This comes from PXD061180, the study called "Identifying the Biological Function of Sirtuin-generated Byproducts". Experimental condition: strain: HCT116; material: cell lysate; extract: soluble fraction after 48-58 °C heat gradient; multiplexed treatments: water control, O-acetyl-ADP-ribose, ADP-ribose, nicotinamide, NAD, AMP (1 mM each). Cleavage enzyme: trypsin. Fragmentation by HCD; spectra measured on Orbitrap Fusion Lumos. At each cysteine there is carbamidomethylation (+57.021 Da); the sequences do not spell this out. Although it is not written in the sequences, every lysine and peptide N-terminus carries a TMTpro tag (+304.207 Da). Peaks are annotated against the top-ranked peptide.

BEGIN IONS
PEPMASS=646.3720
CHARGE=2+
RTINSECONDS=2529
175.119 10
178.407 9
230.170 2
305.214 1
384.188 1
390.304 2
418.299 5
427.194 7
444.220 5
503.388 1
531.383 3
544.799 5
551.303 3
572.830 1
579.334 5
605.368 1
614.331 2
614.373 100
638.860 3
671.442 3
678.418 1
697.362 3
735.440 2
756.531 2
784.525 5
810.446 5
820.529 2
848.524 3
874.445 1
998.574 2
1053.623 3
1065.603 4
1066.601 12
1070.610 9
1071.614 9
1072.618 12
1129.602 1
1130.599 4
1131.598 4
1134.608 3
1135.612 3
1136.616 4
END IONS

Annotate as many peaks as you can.
- y1 +R, 175.12
- y4 +PGD, 444.22
- y6 +GI, 614.33
- y8 +LM[Oxidation], 874.45
- b1 +L, 418.30
- b2 +L, 531.38
- b3 +M[Oxidation], 678.42
- b4 +G, 735.44
- b5 +I, 848.52
- y4-NH3, 427.19
- y7-CH4SO, 697.36
- y8-CH4SO, 810.45
- b4-CH4SO, 671.44
- b5-CH4SO, 784.53
- b8-CH4SO, 1053.62
- a1, 390.30
- a2, 503.39
- a5, 820.53
- p-CH4SO 2+, 614.37
- tag ion, 305.21

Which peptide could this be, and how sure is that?
LLM[Oxidation]GIPGDR
Probability: 99%
Other possibilities: nothing close

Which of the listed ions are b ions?
b1, b2, b3, b4 and b5.

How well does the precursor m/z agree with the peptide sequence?
A theoretical m/z of 646.3718 puts the error at +0.3 ppm.

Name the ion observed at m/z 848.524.
You are looking at b5 at m/z 848.524, which corresponds to the first 5 residues (LLMGI), charge 1+.

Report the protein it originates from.
UV excision repair protein RAD23 homolog B (RAD23B, P54727), residues 225 to 233.